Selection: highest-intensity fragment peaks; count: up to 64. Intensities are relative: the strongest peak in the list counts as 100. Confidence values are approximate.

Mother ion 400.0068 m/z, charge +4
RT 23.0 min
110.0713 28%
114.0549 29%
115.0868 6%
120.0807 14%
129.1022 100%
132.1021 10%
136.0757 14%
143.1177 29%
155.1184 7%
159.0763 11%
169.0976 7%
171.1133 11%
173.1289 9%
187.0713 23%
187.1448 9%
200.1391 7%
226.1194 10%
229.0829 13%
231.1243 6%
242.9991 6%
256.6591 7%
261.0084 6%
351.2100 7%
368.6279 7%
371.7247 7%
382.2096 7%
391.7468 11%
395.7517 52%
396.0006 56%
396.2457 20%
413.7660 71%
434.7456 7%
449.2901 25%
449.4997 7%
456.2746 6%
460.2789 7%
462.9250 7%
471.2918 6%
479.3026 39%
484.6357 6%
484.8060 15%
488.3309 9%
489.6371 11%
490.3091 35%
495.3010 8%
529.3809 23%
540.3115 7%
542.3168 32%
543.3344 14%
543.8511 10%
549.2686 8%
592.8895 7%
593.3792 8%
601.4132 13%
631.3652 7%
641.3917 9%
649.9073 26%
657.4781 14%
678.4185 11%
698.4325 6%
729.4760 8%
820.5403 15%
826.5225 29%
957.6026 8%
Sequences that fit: {"KGLNVKHYKIRKL": "near certain, 99%"}
Modifications: none; Precursor mass error: -0.4 ppm; Explained intensity: 34%; Backbone bonds with an ion: 8 of 12; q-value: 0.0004; Protein match: Proto-oncogene tyrosine-protein kinase Src (SRC, P12931); Location: 198-210; Protein's organism: Homo sapiens; Neutral mass: 1595.998 Da; Order taken from the database: G2-L3, V5-K6, I10-K12
Ion assignments: imm H = 110.07, y1 = 132.10, imm Y = 136.08, b2-17 = 169.10, y3-17^2 = 200.14, precursor-17^4 = 395.75, precursor-17^4 iso1 = 396.00, y7^2 = 479.30, y12^3 = 490.31, y4 = 529.38, y9^2 = 592.89, y10-17^2 = 641.39, y10^2 = 649.91, y5 = 657.48, y6 = 820.54, y7 = 957.60

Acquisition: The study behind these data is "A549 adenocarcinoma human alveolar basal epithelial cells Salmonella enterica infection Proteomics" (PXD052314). The study's record names Escherichia coli and Homo sapiens. Experimental condition: strain: A549; material: cells. The peptides were measured without protease digestion. Run on Orbitrap Exploris 480, fragmented with HCD.